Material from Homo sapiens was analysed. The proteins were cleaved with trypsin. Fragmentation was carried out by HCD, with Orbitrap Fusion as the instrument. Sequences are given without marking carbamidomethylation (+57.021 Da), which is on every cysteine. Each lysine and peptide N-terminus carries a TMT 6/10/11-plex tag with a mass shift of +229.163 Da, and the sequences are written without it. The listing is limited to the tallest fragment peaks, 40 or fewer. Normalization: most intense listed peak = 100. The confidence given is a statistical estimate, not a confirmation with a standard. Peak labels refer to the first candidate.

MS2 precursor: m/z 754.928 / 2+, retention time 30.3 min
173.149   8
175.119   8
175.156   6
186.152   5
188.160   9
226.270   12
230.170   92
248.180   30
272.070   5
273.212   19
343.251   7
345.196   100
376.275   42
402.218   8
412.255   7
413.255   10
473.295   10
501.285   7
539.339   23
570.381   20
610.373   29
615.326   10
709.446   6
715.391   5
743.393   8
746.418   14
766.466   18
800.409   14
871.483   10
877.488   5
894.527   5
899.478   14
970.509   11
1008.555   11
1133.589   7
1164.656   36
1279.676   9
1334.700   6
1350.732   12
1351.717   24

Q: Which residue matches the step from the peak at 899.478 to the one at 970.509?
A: The gap is 71.031, which matches alanine (A), residue mass 71.037.

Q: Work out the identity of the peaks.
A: 230.170 cleaved tag, 345.196 b(1), 376.275 y(1), 402.218 b(2), 473.295 a(3), 501.285 b(3), 539.339 y(2), 610.373 y(3), 615.326 b(4), 709.446 y(4), 715.391 a(5), 743.393 b(5), 746.418 precursor-NH3 2+, 766.466 y(5), 800.409 b(6), 871.483 a(7), 877.488 y(6)-NH3, 894.527 y(6), 899.478 b(7), 970.509 b(8), 1008.555 y(7), 1133.589 b(9), 1164.656 y(9)

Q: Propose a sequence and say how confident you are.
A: N(+0.98)GVNQGVAYK
Certainty: very strong